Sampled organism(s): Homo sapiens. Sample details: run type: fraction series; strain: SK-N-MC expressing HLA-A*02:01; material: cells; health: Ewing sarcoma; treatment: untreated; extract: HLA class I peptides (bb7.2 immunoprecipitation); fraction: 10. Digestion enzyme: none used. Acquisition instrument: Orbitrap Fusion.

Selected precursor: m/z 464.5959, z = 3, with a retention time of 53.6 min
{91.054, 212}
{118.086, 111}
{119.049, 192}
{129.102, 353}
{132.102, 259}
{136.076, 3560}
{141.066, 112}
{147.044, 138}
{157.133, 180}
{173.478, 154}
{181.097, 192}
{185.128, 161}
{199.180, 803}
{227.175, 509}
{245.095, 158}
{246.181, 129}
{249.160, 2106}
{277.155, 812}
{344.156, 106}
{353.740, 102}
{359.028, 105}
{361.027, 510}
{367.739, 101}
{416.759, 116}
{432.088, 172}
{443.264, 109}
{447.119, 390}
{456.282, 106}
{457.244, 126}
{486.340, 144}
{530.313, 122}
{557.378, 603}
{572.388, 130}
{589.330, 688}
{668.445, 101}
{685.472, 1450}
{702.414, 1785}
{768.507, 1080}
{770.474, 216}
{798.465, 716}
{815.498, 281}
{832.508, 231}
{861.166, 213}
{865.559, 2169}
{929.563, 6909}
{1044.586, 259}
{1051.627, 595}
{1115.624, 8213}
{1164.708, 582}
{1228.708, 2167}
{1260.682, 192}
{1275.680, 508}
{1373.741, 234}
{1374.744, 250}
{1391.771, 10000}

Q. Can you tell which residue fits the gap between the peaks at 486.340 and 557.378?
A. The observed gap, 71.038, agrees with the residue mass of alanine (A), 71.037.

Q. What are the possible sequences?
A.
* YLADPM[+15.9949]KARVVL (prob. 99%)

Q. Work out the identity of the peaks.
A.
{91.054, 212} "?"
{118.086, 111} "?"
{119.049, 192} "?"
{129.102, 353} "?"
{132.102, 259} "y1"
{136.076, 3560} "Imm-Y"
{141.066, 112} "?"
{147.044, 138} "?"
{157.133, 180} "int(LA-CO)"
{173.478, 154} "?"
{181.097, 192} "?"
{185.128, 161} "int(LA)"
{199.180, 803} "?"
{227.175, 509} "?"
{245.095, 158} "int(PM[+15.9949])"
{246.181, 129} "?"
{249.160, 2106} "a2"
{277.155, 812} "b2"
{344.156, 106} "?"
{353.740, 102} "?"
{359.028, 105} "?"
{361.027, 510} "?"
{367.739, 101} "?"
{416.759, 116} "y7^2"
{432.088, 172} "?"
{443.264, 109} "precursor-CH4SO^3"
{447.119, 390} "?"
{456.282, 106} "?"
{457.244, 126} "?"
{486.340, 144} "y4"
{530.313, 122} "?"
{557.378, 603} "y5"
{572.388, 130} "?"
{589.330, 688} "?"
{668.445, 101} "y6-NH3"
{685.472, 1450} "y6"
{702.414, 1785} "?"
{768.507, 1080} "y7-CH4SO"
{770.474, 216} "?"
{798.465, 716} "?"
{815.498, 281} "?"
{832.508, 231} "y7"
{861.166, 213} "?"
{865.559, 2169} "y8-CH4SO"
{929.563, 6909} "y8"
{1044.586, 259} "y9"
{1051.627, 595} "y10-CH4SO"
{1115.624, 8213} "y10"
{1164.708, 582} "y11-CH4SO"
{1228.708, 2167} "y11"
{1260.682, 192} "b11"
{1275.680, 508} "?"
{1373.741, 234} "?"
{1374.744, 250} "?"
{1391.771, 10000} "precursor"

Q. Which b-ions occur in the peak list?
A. b2 and b11.

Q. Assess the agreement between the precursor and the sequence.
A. The theoretical m/z is 464.5954, which gives an error of +1.2 ppm.

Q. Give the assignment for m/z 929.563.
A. m/z 929.563, ion y8, the last 8 residues (PMKARVVL), charge 1+.